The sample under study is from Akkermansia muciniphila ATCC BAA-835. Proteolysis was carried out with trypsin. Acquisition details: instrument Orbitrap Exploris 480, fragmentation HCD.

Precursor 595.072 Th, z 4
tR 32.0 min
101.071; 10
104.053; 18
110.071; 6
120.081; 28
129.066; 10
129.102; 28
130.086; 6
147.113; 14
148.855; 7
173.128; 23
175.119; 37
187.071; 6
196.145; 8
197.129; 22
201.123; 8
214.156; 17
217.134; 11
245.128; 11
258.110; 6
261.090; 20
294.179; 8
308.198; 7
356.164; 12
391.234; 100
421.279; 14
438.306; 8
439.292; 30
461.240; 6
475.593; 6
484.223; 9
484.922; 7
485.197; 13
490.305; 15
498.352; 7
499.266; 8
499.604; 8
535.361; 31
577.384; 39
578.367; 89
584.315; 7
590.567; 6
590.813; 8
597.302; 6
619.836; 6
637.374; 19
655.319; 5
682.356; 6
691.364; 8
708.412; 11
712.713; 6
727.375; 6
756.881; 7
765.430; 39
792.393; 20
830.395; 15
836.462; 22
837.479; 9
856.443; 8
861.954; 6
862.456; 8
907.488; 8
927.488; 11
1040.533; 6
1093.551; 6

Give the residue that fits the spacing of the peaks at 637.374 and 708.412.
The distance between the peaks is 71.038, which fits the residue mass of alanine (A), 71.037.

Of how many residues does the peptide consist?
Number of residues: 23.

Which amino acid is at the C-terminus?
Residue: lysine (K).

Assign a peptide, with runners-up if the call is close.
1. QIMELGAKDAKVDAAAGAFVPFK | firm, 99%

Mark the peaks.
101.071 is a1, 104.053 is immonium M, 120.081 is immonium F, 129.066 is internal GA, 129.102 is y1-H2O, 130.086 is y1-NH3, 147.113 is y1, 187.071 is internal DA, 197.129 is internal VP, 214.156 is a2, 217.134 is internal PF-CO, 245.128 is internal PF, 258.110 is internal DAA, 261.090 is internal ME, 294.179 is y2, 356.164 is b3-NH3, 391.234 is y3, 484.223 is b4-H2O, 485.197 is b4-NH3, 490.305 is y4, 584.315 is b11-H2O^2+, 590.567 is p-H2O^4+, 590.813 is p-NH3^4+, 597.302 is b5-H2O, 637.374 is y5, 655.319 is b6-NH3, 691.364 is b13-H2O^2+, 708.412 is y6, 712.713 is y21^3+, 727.375 is b14-NH3^2+, 765.430 is y7, 836.462 is y8, 861.954 is b18-H2O^2+, 862.456 is b18-H2O^2+ isotope, 907.488 is y9, 1093.551 is y11

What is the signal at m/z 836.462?
m/z 836.462 = y8; the last 8 residues (AGAFVPFK), charge 1+.

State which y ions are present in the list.
y1, y2, y3, y4, y5, y6, y7, y8, y9, y11 and y21.

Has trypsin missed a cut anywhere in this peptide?
Count: 2. Location: after K8 and K11.

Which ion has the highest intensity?
You are looking at y3 at m/z 391.234, which corresponds to the last 3 residues (PFK), charge 1+.